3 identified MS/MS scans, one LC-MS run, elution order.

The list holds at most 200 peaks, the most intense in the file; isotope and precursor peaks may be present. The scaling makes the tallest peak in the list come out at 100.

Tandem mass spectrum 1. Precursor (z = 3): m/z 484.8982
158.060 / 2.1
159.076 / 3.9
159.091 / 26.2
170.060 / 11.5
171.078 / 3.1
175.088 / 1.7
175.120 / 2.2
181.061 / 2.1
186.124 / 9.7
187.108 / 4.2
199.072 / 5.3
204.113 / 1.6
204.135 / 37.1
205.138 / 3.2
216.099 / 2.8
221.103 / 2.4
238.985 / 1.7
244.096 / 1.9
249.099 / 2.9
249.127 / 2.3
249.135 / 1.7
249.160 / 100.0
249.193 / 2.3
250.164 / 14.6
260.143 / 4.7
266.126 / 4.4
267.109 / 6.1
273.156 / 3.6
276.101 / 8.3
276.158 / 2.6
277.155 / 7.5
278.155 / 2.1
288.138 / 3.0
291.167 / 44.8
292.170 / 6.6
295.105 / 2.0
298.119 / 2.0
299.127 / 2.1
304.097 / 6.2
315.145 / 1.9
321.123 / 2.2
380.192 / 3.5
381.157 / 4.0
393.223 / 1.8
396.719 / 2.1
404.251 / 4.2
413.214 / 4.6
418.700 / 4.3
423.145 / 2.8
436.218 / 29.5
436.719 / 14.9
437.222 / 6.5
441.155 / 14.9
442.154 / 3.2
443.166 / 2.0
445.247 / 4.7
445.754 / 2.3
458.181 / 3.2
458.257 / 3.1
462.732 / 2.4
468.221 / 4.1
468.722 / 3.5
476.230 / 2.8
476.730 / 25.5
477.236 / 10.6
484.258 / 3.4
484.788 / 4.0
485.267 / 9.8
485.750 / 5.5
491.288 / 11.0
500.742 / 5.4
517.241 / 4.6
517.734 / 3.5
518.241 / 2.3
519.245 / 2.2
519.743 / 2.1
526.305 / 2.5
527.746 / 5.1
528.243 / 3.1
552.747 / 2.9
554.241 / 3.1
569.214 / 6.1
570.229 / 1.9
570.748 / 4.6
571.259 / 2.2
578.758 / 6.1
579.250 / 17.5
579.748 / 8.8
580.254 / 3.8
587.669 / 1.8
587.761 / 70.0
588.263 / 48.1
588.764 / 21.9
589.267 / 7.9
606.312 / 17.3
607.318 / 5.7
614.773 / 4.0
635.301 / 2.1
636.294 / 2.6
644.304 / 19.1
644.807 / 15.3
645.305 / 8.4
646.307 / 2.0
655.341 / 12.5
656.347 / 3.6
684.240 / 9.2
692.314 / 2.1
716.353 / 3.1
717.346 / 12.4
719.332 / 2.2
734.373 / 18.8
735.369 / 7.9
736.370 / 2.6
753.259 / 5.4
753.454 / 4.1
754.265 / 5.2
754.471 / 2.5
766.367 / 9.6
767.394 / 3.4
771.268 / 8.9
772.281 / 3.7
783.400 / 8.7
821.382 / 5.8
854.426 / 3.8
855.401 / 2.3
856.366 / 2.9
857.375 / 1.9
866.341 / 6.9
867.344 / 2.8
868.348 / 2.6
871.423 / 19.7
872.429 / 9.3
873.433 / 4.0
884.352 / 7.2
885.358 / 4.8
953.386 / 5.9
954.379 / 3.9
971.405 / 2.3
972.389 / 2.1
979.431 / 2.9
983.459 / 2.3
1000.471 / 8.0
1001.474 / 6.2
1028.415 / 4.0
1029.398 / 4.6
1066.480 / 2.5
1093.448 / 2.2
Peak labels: 186.124: y2-H2O+, 187.108: y2-NH3+, 204.135: y2+, 205.138: y2+ isotope, 216.099: internal QD-CO, 244.096: internal QD, 249.099: internal EH-H2O, 249.160: a2+, 250.164: a2+ isotope, 260.143: internal IC(+71.04)-CO, 266.126: internal HQ, 267.109: internal EH, 273.156: y3-H2O+, 276.101: internal C(+71.04)E-CO, 277.155: b2+, 278.155: b2+ isotope, 288.138: internal IC(+71.04), 291.167: y3+, 292.170: y3+ isotope, 304.097: internal C(+71.04)E, 404.251: y4+, 423.145: internal C(+71.04)EH-H2O, 436.218: y8++, 436.719: y8++ isotope, 437.222: y8++ 2nd isotope, 441.155: internal C(+71.04)EH, 491.288: y5+, 500.742: y9++, 554.241: internal IC(+71.04)EH, 569.214: internal C(+71.04)EHQ, 578.758: y10-H2O++, 579.250: y10-NH3++, 579.748: y10-NH3++ isotope, 580.254: y10-NH3++ 2nd isotope, 587.761: y10++, 588.263: y10++ isotope, 588.764: y10++ 2nd isotope, 589.267: y10++ 3rd isotope, 606.312: y6+, 607.318: y6+ isotope, 635.301: y11-H2O++, 644.304: y11++, 644.807: y11++ isotope, 645.305: y11++ 2nd isotope, 716.353: y7-H2O+, 717.346: y7-NH3+, 734.373: y7+, 871.423: y8+, 872.429: y8+ isotope, 873.433: y8+ 2nd isotope, 1000.471: y9+, 1001.474: y9+ isotope
Rank 1: YIC(+71.04)EHQDSISGK picked at isotope +2 (confidence 90%)
Cleavages seen: 10 of 11; Precursor neutral mass: 1451.673 Da (M+2 peak)

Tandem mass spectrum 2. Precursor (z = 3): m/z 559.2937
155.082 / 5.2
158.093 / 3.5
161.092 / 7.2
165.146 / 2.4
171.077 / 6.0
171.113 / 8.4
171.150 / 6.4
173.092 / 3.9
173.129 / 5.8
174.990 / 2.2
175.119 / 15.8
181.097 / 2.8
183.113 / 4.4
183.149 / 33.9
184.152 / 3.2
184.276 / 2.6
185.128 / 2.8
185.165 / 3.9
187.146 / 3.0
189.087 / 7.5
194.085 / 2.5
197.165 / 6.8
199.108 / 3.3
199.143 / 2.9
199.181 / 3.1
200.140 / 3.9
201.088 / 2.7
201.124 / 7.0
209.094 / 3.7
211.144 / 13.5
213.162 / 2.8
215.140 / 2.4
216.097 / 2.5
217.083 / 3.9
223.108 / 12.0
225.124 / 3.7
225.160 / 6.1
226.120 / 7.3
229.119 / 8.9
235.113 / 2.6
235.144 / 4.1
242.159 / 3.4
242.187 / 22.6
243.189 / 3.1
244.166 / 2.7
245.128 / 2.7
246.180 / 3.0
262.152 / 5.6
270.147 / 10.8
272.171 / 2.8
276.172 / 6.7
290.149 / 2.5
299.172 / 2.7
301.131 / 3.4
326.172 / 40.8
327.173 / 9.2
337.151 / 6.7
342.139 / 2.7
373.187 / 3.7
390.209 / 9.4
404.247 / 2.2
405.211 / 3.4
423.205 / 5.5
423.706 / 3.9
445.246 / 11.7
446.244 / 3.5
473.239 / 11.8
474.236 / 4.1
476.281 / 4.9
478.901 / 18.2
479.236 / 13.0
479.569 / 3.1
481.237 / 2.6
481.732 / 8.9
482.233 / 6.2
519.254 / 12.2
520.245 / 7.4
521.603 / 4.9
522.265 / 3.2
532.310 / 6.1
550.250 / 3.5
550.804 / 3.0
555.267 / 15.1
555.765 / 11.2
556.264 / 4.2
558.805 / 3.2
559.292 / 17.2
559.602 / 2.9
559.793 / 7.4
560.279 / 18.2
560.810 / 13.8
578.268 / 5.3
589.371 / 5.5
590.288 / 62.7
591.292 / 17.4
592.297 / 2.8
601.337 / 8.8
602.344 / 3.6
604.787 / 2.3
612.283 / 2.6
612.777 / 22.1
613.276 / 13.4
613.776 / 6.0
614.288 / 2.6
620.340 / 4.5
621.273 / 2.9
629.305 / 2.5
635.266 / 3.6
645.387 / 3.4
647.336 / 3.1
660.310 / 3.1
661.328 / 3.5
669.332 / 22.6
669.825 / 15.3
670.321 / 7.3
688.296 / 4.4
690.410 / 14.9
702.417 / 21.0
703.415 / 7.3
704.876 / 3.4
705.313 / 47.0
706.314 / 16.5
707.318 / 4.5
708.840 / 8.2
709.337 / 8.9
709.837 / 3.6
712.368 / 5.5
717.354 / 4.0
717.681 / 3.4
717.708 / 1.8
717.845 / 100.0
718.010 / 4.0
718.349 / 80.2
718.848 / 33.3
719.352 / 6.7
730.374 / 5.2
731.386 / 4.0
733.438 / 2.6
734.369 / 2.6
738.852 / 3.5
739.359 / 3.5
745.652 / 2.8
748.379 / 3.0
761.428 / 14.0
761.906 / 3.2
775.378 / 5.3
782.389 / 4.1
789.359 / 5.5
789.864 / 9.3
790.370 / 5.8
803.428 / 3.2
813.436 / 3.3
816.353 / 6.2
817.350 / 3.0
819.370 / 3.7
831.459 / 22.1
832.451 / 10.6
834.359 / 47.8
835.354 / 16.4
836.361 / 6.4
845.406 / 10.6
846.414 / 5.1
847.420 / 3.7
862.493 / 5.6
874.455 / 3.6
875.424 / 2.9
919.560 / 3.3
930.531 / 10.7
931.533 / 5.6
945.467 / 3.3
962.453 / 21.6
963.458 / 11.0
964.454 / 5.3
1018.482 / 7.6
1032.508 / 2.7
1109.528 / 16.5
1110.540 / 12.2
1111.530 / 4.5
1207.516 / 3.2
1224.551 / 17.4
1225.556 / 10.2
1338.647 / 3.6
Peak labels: 158.093: y1-NH3+, 173.092: internal AE-CO, 175.119: y1+, 183.149: internal PL-CO, 184.152: internal PL-CO isotope, 201.088: internal AE, 201.124: internal LD-CO, 211.144: internal PL, 216.097: internal QS, 225.160: b2-NH3+, 229.119: internal LD, 242.187: b2+, 243.189: b2+ isotope, 245.128: y2-NH3+, 262.152: y2+, 276.172: internal FK, 326.172: internal PLD, 327.173: internal PLD isotope, 373.187: y3-NH3+, 390.209: y3+, 405.211: internal FKE, 473.239: internal PLDF, 478.901: y12+++, 479.236: y12+++ isotope, 479.569: y12+++ 2nd isotope, 481.732: y8++, 482.233: y8++ isotope, 519.254: y4+, 520.245: internal DFKE, 555.267: y9++, 555.765: y9++ isotope, 556.264: y9++ 2nd isotope, 559.292: prec+++, 590.288: y5+, 591.292: y5+ isotope, 592.297: y5+ 2nd isotope, 601.337: internal PLDFK, 602.344: internal PLDFK isotope, 612.777: y10++, 613.276: y10++ isotope, 613.776: y10++ 2nd isotope, 660.310: y11-H2O++, 669.332: y11++, 688.296: y6-NH3+, 705.313: y6+, 706.314: y6+ isotope, 707.318: y6+ 2nd isotope, 708.840: y12-H2O++, 709.337: y12-NH3++, 709.837: y12-NH3++ isotope, 717.845: y12++, 718.349: y12++ isotope, 718.848: y12++ 2nd isotope, 719.352: y12++ 3rd isotope, 730.374: internal PLDFKE, 816.353: y7-H2O+, 817.350: y7-H2O+ isotope, 834.359: y7+, 962.453: y8+, 963.458: y8+ isotope, 964.454: y8+ 2nd isotope, 1109.528: y9+, 1110.540: y9+ isotope, 1207.516: y10-NH3+, 1224.551: y10+, 1225.556: y10+ isotope
Rank 1: LKPLDFKEN(+0.98)AEQSR (confidence 99%)
Precursor mass error: +0.9 ppm; Cleavages seen: 12 of 13; Precursor neutral mass: 1674.859 Da

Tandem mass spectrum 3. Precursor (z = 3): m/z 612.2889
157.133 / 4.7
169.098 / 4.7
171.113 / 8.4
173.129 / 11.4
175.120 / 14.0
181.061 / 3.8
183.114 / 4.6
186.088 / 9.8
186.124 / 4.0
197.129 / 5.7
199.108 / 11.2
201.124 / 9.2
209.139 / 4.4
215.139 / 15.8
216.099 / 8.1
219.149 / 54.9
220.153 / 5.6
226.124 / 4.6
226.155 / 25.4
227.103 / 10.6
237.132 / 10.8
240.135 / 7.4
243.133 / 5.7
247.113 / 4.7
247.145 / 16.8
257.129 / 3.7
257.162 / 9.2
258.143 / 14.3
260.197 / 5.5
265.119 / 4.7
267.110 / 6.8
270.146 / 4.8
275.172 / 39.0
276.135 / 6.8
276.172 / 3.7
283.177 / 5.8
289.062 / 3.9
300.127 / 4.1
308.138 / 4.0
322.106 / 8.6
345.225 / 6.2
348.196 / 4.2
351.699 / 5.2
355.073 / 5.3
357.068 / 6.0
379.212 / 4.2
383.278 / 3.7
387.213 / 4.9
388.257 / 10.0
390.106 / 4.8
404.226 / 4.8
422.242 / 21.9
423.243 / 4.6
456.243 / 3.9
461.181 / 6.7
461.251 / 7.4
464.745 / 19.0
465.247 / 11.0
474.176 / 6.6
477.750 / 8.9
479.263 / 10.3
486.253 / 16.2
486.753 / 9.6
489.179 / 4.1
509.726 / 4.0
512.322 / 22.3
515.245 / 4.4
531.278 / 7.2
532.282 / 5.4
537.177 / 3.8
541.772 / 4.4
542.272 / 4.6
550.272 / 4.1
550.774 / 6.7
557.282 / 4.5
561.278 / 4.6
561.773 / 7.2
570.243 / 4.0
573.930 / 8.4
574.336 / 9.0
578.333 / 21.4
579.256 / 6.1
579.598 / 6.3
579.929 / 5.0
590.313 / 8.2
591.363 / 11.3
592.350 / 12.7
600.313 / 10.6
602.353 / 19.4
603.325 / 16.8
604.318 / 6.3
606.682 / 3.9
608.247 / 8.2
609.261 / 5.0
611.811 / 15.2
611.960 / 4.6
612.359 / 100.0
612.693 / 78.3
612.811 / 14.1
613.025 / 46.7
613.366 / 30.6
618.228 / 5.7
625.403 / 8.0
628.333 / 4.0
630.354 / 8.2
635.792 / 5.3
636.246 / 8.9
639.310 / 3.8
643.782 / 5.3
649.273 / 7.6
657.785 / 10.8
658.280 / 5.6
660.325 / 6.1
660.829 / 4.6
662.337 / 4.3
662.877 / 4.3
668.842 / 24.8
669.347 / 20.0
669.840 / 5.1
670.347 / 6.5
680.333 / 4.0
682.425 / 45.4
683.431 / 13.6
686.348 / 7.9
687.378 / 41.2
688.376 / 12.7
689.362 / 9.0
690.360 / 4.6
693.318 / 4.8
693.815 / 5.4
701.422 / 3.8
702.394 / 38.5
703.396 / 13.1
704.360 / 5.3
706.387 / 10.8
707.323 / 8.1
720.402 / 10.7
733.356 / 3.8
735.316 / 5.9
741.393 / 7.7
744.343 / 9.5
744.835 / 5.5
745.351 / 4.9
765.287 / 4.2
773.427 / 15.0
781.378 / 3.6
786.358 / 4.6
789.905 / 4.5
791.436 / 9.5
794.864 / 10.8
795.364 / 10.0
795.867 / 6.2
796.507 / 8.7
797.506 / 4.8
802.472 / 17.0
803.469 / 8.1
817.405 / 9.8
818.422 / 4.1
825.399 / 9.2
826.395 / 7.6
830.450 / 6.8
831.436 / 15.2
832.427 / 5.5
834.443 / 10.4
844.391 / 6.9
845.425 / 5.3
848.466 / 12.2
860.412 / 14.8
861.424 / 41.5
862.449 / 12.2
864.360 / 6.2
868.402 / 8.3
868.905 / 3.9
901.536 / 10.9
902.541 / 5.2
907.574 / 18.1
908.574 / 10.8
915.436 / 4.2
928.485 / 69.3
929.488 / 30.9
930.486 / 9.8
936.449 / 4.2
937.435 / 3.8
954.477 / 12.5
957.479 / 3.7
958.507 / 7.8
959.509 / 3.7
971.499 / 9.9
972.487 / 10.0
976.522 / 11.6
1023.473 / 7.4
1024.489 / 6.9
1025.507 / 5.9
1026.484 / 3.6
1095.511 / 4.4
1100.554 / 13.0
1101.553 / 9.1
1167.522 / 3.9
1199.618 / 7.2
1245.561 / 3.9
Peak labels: 219.149: a2+, 220.153: a2+ isotope, 247.145: b2+, 257.162: y2-H2O+, 258.143: y2-NH3+, 275.172: y2+, 348.196: b3+, 390.106: internal TC(+47.98)H, 422.242: y3+, 423.243: y3+ isotope, 477.750: y8-NH3++, 486.253: y8++, 486.753: y8++ isotope, 489.179: internal TC(+47.98)HV, 537.177: internal FTC(+47.98)H, 541.772: y9-H2O++, 542.272: y9-NH3++, 550.774: y9++, 578.333: y5+, 600.313: y10++, 608.247: a5+, 618.228: b5-H2O+, 636.246: b5+, 649.273: b11-NH3++, 657.785: b11++, 660.325: y11-NH3++, 660.829: y11-NH3++ isotope, 668.842: y11++, 669.347: y11++ isotope, 689.362: y6-NH3+, 690.360: y6-NH3+ isotope, 706.387: y6+, 707.323: b12++, 735.316: b6+, 744.343: y12++, 786.358: y13-NH3++, 794.864: y13++, 795.364: y13++ isotope, 795.867: y13++ 2nd isotope, 817.405: y7-NH3+, 834.443: y7+, 864.360: b7+, 868.402: y14++, 868.905: y14++ isotope, 954.477: y8-NH3+, 971.499: y8+, 1100.554: y9+, 1101.553: y9+ isotope, 1199.618: y10+
Rank 1: VFTC(+47.98)HVEHQQGVFQK (confidence 90%)
Precursor mass error: -1.1 ppm; Cleavages seen: 13 of 14; Precursor neutral mass: 1833.845 Da

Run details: The peptides result from digestion with trypsin. The peptide ions were fragmented by HCD; the mass spectrometer was Orbitrap Exploris 240.